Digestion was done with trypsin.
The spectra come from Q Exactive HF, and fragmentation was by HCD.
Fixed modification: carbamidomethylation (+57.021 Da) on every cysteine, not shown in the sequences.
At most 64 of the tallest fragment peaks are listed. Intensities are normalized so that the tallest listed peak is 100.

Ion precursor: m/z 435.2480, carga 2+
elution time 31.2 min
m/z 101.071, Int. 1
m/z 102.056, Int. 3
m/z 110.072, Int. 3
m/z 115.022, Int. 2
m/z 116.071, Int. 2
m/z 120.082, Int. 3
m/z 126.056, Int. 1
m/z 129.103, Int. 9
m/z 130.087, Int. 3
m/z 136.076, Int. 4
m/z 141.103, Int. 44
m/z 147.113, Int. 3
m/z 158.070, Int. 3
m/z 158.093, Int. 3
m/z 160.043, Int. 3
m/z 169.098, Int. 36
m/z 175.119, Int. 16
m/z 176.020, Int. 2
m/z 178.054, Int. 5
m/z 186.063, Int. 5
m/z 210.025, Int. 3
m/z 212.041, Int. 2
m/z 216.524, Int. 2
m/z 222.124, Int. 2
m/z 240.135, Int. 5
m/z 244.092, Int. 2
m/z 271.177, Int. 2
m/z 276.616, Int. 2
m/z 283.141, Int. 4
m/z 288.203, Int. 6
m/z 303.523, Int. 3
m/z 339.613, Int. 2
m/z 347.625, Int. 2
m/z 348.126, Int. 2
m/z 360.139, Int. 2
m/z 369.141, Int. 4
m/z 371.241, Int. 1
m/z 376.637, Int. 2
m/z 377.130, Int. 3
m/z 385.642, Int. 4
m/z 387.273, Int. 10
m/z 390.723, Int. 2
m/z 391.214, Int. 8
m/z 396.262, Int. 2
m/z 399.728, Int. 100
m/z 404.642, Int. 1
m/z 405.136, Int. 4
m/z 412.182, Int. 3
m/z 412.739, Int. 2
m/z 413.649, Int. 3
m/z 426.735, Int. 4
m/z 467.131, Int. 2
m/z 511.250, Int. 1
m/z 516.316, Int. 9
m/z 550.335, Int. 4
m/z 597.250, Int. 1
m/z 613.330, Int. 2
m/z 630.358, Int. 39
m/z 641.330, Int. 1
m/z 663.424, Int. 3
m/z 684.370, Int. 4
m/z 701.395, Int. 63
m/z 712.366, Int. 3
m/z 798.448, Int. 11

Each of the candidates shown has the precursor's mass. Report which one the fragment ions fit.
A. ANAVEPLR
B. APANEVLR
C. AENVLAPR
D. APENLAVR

Candidate B. Tally of matched b and y ions: 4 for A, 10 for B, 3 for C and 6 for D.

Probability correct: 99%
Peak annotations: [(399.73, "y(7)²⁺"), (701.40, "y(6)"), (141.10, "a(2)"), (630.36, "y(5)"), (169.10, "b(2)"), (175.12, "y(1)"), (798.45, "y(7)"), (387.27, "y(3)"), (516.32, "y(4)"), (391.21, "y(7)-NH3²⁺"), (288.20, "y(2)"), (240.14, "b(3)"), (283.14, "internal PAN"), (426.74, "p-NH3²⁺"), (684.37, "y(6)-NH3"), (102.06, "Imm-E"), (158.09, "y(1)-NH3"), (412.18, "internal PANE"), (390.72, "y(7)-H2O²⁺"), (271.18, "y(2)-NH3"), (613.33, "y(5)-NH3"), (244.09, "internal NE"), (222.12, "b(3)-H2O"), (511.25, "internal PANEV")]